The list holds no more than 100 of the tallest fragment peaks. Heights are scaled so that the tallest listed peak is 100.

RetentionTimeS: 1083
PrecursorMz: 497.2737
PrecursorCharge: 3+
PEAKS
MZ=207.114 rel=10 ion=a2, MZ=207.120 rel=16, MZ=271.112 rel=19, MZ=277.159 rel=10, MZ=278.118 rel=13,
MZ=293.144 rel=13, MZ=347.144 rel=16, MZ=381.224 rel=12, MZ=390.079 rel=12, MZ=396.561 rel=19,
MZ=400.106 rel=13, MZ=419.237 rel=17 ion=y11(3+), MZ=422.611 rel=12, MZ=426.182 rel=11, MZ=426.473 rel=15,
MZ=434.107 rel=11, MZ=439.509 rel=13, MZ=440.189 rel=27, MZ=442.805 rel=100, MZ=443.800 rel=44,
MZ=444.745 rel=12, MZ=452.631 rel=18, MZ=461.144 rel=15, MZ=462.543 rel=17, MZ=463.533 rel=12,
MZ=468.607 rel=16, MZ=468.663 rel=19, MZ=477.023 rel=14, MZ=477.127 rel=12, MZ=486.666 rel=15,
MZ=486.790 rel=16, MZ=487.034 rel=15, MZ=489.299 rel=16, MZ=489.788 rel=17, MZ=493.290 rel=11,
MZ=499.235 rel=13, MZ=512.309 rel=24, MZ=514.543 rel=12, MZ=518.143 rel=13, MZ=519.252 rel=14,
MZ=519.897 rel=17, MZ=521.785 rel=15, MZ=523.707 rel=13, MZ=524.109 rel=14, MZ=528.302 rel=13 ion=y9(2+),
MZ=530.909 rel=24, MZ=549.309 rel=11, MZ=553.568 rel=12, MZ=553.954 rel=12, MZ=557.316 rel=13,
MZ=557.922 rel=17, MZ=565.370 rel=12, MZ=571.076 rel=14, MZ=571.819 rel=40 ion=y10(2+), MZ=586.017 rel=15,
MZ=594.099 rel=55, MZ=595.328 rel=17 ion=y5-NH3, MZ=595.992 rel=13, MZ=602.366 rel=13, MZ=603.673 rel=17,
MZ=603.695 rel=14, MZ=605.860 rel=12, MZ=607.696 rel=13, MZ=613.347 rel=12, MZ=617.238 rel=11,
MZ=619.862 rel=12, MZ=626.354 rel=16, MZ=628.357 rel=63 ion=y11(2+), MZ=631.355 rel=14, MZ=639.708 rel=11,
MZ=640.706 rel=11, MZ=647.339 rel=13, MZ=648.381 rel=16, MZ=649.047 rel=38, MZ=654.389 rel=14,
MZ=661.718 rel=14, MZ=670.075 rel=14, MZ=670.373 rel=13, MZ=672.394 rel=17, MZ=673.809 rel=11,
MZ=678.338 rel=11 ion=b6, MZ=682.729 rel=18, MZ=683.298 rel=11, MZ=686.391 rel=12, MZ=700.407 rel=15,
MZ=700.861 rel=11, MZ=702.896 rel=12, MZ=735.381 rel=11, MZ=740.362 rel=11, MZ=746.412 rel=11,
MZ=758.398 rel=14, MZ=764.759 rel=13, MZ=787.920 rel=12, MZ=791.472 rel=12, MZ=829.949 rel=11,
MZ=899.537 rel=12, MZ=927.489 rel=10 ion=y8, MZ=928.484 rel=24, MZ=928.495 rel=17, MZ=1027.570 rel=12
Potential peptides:
* SFISKDSIQKSLH [0.90]
Chemical formula: C66H108N18O21
Monoisotopic mass: 1488.7936 Da
Bonds covered: 5 of 12
Protein match: Enoyl-CoA delta isomerase 1, mitochondrial (Eci1, P42125)
Position in protein: 266-278
Species: Mus musculus
Precursor neutral mass: 1488.799 Da

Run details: Sample origin: Mus musculus. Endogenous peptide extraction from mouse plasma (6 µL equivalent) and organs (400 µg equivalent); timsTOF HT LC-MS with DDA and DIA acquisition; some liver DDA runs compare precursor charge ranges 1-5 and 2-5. These peptides were analyzed without prior protease digestion. Instrument of acquisition: timsTOF HT.